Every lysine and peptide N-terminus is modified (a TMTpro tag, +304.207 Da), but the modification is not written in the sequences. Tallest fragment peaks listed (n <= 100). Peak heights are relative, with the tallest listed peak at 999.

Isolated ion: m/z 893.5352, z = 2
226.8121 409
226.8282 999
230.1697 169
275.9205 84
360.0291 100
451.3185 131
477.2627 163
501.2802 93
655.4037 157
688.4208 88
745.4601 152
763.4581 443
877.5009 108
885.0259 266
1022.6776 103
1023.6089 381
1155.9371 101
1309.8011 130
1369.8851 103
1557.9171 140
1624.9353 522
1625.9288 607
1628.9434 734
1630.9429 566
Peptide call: GDKNPNTK
Certainty: 0.98
Could also be: nothing close
Precursor error: -0.4 ppm; Intensity explained: 26%; Bonds covered: 4 of 7; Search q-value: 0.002; From protein: NADH dehydrogenase I chain G (nuoG, Q6MIR8); Position in protein: 336-343; Protein's organism: Bdellovibrio bacteriovorus; Residues whose order the peaks leave open: G1-D2, P5-T7
Fragment matches:
y1+ 451.3185
y4+ 763.4581
y5+ 877.5009
y6+ 1309.8011
y6++ 655.4037
b2+ 477.2627
b4+ 1023.6089
parent-NH3++ 885.0259

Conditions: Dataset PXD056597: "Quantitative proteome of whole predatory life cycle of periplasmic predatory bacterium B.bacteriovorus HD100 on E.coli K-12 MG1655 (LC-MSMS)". This sample is of Bdellovibrio bacteriovorus HD100 origin. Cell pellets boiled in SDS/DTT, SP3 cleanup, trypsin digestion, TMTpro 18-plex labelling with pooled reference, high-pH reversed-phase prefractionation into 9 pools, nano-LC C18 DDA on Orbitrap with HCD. Conditions of this sample: strain: HD100 and K-12 MG1655; material: cell pellet; genotype: wild type; medium: Ca/HEPES buffer. Protein digestion was performed with trypsin. Measurements were performed with Orbitrap Fusion Lumos as the instrument.